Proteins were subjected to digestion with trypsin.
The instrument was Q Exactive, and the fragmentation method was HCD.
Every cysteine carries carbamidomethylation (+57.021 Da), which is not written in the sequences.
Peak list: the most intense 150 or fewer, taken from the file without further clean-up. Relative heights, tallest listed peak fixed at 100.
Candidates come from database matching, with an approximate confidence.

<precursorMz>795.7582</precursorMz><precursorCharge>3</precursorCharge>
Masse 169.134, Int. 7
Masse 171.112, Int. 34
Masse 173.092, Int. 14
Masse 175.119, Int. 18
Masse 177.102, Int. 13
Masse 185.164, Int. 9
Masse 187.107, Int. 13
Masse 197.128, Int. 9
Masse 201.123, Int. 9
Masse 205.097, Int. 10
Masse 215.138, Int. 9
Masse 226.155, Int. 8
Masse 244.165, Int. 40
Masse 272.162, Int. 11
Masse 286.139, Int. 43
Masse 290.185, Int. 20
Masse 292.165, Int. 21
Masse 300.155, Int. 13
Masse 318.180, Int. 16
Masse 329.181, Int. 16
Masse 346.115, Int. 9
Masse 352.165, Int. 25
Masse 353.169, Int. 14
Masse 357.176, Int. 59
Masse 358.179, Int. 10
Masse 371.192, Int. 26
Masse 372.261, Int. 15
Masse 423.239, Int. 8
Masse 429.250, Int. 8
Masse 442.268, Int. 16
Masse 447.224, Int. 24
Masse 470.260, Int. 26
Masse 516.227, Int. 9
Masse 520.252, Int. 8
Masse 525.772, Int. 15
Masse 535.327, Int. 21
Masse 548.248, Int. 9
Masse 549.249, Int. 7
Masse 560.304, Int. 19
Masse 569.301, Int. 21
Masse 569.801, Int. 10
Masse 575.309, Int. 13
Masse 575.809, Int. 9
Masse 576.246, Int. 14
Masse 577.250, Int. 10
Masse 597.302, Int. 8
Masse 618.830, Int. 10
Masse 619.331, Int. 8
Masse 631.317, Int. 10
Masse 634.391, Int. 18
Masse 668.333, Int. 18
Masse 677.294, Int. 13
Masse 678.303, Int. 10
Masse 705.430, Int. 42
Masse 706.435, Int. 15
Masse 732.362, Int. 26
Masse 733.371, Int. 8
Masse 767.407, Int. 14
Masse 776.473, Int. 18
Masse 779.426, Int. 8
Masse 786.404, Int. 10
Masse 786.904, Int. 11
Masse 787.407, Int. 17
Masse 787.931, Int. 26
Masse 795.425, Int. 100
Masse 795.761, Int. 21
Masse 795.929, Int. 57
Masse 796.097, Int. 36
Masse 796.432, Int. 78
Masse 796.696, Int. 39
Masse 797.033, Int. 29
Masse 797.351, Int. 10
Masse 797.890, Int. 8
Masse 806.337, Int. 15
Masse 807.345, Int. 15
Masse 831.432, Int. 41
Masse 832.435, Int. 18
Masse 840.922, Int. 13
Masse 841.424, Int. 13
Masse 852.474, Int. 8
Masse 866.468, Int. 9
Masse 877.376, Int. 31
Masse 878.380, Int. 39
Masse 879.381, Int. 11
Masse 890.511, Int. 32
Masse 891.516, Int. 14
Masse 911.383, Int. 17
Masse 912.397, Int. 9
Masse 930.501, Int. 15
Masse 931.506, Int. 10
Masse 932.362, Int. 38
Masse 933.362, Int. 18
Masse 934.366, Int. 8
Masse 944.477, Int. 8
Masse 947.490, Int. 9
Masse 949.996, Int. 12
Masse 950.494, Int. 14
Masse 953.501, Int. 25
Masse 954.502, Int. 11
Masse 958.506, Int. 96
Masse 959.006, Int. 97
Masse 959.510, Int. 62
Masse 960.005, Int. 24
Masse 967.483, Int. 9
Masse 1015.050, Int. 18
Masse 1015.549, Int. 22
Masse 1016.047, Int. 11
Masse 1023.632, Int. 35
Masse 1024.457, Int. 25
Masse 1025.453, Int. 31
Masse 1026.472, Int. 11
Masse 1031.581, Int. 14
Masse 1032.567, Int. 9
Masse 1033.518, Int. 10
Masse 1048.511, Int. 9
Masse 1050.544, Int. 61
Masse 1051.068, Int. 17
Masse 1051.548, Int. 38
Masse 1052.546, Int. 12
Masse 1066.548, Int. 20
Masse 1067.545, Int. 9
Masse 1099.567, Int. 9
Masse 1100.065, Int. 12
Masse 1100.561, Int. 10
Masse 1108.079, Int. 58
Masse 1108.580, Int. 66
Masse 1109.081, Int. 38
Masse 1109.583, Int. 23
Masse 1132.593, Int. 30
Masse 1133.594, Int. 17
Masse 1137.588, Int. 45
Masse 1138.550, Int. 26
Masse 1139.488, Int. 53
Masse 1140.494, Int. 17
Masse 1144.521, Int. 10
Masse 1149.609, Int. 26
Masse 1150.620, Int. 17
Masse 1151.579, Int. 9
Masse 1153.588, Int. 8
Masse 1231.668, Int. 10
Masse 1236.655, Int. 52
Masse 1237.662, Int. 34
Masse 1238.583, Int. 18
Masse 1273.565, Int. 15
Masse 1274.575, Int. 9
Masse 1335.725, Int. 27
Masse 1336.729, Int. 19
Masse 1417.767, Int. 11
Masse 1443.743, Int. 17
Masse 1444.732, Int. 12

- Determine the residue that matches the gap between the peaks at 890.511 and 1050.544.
  That is a gap of 160.033, so it matches cysteine (C) with carbamidomethylation (residue mass 160.031).

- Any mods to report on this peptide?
  Modifications to report: none.

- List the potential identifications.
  {"AVDALPDRLDAVVCNAAVYKPK": "99%"}

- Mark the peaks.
  171.112: b2, 226.155: y2-H2O, 244.165: y2, 286.139: b3, 292.165: YK internal, 300.155: DAL internal, 329.181: a4, 346.115: CNA internal, 357.176: b4, 358.179: b4 M+1, 372.261: y3, 442.268: a5, 470.260: b5, 525.772: y9(2+), 535.327: y4, 569.301: b11(2+), 569.801: b11(2+) M+1, 575.309: y10(2+), 575.809: y10(2+) M+1, 597.302: PDRLD internal, 618.830: b12(2+), 619.331: b12(2+) M+1, 634.391: y5, 668.333: PDRLDA internal, 705.430: y6, 706.435: y6 M+1, 776.473: y7, 795.761: parent(3+), 796.097: parent(3+) M+1, 796.432: parent(3+) M+2, 840.922: b16(2+), 841.424: b16(2+) M+1, 852.474: y15(2+), 890.511: y8, 891.516: y8 M+1, 949.996: y17-NH3(2+), 950.494: y17-NH3(2+) M+1, 958.506: y17(2+), 959.006: y17(2+) M+1, 959.510: y17(2+) M+2, 960.005: y17(2+) M+3, 1015.050: y18(2+), 1015.549: y18(2+) M+1, 1016.047: y18(2+) M+2, 1033.518: y9-NH3, 1050.544: y9, 1051.548: y9 M+1, 1052.546: y9 M+2, 1066.548: b10, 1067.545: b10 M+1, 1099.567: y20-NH3(2+), 1100.065: y20-NH3(2+) M+1, 1100.561: y20-NH3(2+) M+2, 1108.079: y20(2+), 1108.580: y20(2+) M+1, 1109.081: y20(2+) M+2, 1109.583: y20(2+) M+3, 1132.593: y10-NH3, 1133.594: y10-NH3 M+1, 1137.588: b11, 1149.609: y10, 1150.620: y10 M+1, 1236.655: b12, 1237.662: b12 M+1, 1335.725: b13, 1336.729: b13 M+1